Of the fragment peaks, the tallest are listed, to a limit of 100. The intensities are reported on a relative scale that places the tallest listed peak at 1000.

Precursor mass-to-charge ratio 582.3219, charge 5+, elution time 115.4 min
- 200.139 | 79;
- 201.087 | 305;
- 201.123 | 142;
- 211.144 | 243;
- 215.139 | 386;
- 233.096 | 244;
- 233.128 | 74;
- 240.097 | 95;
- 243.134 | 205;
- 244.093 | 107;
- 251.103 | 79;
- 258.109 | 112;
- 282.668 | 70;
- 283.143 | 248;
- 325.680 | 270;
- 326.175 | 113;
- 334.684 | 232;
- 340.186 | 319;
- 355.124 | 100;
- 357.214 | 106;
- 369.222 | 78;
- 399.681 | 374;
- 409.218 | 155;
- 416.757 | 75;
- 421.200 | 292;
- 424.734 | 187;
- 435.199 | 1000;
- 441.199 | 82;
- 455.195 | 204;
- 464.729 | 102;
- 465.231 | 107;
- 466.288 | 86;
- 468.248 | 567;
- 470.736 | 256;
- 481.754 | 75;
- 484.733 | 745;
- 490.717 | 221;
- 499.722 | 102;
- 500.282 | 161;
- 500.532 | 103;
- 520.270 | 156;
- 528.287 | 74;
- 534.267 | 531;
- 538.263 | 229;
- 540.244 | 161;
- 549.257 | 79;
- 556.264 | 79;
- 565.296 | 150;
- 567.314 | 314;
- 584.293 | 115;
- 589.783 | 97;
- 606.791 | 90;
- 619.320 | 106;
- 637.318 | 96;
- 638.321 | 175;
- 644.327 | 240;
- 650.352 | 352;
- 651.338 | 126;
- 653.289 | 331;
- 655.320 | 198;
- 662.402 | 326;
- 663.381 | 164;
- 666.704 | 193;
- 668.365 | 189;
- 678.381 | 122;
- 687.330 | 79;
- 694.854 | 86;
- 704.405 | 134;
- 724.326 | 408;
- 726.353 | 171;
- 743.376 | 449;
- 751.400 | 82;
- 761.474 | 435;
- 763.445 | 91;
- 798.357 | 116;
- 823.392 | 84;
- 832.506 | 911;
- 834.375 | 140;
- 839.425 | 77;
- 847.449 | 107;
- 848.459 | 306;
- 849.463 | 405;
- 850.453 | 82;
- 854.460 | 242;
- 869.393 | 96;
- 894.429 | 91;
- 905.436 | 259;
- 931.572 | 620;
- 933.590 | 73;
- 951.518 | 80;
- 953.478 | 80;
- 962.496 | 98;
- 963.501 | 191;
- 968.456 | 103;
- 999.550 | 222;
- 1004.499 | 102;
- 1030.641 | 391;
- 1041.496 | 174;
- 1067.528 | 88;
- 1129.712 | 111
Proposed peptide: PLEQVTLEPYERDHAVVVAVYRPVK (confidence 0.99)
Modified residues: none
Formula: C133H211N35O38
Theoretical neutral mass: 2906.5654 Da
Mass error: +2.6 ppm
Bond coverage: 12 of 24
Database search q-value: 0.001
Source protein: rRNA 2'-O-methyltransferase fibrillarin (fib-1, Q22053)
Residues: 324-348
Peaks accounted for: y7 = 832.51; y8 = 931.57; b4 = 468.25; y6 = 761.47; y9 = 1030.64; b6-H2O = 650.35; y5 = 662.40; b3 = 340.19; b5 = 567.31; b2 = 211.14; y17++ = 999.55; y17+++ = 666.70; b6 = 668.37; b6-NH3 = 651.34; internal PYERDH = 798.36; y10 = 1129.71; b7-H2O = 763.45; y8++ = 466.29; y7++ = 416.76

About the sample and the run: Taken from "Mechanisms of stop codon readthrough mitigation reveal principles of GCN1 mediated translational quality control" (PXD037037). Species listed for the study: Caenorhabditis elegans and Homo sapiens. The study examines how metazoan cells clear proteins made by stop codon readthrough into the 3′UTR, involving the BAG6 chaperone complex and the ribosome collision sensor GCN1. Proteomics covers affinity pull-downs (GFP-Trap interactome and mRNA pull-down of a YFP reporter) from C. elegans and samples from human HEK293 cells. Cleavage enzyme: trypsin. Tandem mass spectra were obtained on Q Exactive HF by means of HCD fragmentation.